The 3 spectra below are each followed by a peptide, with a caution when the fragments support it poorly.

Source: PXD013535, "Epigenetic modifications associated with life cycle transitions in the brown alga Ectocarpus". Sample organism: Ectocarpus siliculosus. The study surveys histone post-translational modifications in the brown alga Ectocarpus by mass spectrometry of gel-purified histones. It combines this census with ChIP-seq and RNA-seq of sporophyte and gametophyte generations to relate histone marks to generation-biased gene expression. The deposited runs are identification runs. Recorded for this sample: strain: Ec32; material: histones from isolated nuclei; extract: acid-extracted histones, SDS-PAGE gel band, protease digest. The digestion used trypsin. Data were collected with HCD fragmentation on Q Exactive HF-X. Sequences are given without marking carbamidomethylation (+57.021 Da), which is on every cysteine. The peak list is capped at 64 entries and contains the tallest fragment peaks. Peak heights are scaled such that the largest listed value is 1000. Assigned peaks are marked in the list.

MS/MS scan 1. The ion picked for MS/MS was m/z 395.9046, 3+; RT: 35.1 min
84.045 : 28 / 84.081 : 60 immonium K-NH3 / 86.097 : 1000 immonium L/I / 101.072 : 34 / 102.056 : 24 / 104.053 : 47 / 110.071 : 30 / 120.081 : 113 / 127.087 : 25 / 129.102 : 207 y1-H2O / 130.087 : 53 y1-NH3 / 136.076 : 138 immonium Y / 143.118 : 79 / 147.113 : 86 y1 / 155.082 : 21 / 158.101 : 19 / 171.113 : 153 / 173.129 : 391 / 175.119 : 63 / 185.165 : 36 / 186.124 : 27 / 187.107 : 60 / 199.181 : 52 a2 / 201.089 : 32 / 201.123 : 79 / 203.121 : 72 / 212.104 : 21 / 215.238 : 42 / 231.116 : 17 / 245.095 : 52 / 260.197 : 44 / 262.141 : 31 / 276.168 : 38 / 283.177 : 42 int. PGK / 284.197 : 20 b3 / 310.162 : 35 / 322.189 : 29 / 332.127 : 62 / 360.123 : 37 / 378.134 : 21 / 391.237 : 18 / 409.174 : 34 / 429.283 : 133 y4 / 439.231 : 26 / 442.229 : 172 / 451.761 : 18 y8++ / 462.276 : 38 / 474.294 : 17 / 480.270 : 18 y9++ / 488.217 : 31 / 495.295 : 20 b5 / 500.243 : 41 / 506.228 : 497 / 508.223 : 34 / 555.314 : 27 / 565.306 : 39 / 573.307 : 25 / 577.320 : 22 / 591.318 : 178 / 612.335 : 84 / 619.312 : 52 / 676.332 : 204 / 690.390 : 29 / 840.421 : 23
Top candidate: ILGPNYVPGKK
Confidence: secure, 99%
Share of listed intensity explained: 36% | Bonds covered: 5 of 10 | Protein: EF2, translation elongation factor 2 (EF2, D7FZQ6) | Residues: 452-462
Apparently also in the isolation window: LGLPM[+15.9949]DK/2 at m/z 395.21, with b2 171.113, y2 262.141, y3 409.174, y4 506.228, y5 619.312, y6 676.332

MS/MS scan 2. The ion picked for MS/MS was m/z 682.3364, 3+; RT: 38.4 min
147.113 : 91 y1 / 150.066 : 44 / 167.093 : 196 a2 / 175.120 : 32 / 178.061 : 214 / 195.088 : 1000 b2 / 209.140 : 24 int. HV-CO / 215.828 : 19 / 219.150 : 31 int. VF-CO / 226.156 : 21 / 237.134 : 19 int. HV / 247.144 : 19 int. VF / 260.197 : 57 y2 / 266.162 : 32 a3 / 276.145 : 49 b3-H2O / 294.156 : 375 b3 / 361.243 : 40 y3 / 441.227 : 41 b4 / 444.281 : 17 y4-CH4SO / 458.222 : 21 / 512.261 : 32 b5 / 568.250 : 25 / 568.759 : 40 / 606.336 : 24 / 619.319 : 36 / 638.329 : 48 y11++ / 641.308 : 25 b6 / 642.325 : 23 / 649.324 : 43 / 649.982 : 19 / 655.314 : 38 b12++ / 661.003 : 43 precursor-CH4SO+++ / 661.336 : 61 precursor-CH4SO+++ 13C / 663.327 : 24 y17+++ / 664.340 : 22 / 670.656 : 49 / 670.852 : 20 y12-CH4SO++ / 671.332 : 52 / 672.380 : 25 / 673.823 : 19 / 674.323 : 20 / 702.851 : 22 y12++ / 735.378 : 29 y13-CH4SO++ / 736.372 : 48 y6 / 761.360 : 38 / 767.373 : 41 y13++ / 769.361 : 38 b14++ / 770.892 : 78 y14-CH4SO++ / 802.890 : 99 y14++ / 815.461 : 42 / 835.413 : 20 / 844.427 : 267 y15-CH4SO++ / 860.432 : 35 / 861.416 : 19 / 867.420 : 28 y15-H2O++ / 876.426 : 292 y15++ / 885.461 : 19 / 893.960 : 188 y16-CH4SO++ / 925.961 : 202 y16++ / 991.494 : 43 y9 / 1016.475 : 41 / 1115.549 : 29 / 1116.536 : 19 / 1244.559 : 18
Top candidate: GHVFAEEQRPGTPMM[+15.9949]TLK
Confidence: favoured, 80%
Other candidates: GHVFAEEQRPGTPM[+15.9949]MTLK (outside chance, 20%)
Protein: EF2, translation elongation factor 2 (EF2, D7FZQ6) | Residues: 791-808

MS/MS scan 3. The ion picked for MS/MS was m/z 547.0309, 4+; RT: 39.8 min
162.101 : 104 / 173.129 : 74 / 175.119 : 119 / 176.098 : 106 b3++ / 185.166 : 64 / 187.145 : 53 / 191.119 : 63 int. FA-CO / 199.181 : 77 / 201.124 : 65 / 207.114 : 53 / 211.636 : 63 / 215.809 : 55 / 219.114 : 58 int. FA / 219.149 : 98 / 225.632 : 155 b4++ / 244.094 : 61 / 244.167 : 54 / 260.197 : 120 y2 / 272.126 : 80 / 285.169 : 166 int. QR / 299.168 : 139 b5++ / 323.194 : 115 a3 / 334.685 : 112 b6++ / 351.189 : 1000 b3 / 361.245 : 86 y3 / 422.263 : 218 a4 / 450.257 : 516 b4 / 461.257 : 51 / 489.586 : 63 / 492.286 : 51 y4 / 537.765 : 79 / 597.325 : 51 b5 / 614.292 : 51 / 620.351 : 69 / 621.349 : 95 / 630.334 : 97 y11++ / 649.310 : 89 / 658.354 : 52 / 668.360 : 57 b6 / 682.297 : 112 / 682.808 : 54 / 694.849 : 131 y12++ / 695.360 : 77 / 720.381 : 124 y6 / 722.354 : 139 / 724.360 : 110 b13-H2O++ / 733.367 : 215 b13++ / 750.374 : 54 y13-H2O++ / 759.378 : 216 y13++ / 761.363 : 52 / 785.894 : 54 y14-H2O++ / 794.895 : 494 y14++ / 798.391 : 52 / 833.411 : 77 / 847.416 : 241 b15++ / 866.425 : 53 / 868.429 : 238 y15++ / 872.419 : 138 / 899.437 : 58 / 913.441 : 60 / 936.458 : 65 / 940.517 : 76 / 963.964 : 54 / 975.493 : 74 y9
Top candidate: RGHVFAEEQRPGTPMMTLK
Confidence: secure, 99%
Share of listed intensity explained: 66% | Bonds covered: 11 of 18 | Protein: EF2, translation elongation factor 2 (EF2, D7FZQ6) | Residues: 790-808